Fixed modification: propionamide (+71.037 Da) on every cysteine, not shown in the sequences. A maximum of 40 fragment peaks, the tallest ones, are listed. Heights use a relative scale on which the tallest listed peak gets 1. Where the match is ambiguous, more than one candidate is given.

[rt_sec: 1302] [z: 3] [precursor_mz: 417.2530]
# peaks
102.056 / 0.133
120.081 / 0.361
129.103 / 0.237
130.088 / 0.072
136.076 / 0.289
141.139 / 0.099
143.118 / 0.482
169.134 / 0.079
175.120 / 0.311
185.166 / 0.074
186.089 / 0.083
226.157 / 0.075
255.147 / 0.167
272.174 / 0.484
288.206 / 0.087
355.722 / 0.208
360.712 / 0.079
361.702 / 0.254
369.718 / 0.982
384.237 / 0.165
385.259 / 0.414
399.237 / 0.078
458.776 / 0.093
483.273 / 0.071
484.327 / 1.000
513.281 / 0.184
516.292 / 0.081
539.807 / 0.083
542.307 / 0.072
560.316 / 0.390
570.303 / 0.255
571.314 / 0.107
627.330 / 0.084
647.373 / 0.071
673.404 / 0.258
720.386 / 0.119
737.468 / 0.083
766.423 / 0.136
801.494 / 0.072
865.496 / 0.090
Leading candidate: RGVAEGT[-18.0106]IVIPR
Confidence: 90%
Chemical formula: C55H96N18O15 | Share of listed intensity explained: 41% | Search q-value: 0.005
Matched peaks: immonium E (102.056), y(1) (175.120), y(2)-NH3 (255.147), y(2) (272.174), b(4) (384.237), y(3) (385.259), y(4) (484.327), b(5) (513.281), a(6) (542.307), b(6) (570.303), y(7) (737.468), b(8) (766.423), b(9) (865.496)

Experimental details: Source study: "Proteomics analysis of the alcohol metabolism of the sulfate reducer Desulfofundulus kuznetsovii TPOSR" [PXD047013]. The sample was sourced from Desulfofundulus sp. TPOSR. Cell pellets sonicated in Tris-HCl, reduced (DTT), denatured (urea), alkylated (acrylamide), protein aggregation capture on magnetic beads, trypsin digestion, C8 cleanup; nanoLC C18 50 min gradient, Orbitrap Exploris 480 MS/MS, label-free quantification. Sample conditions: strain: TPOSR (DSM 110707); genome: GCF_011393055.1; material: cells; treatment: lactate (20 mM) as electron donor; time: mid-exponential phase. The peptides come from proteins digested with trypsin. Recorded with HCD fragmentation (instrument: Orbitrap Exploris 480).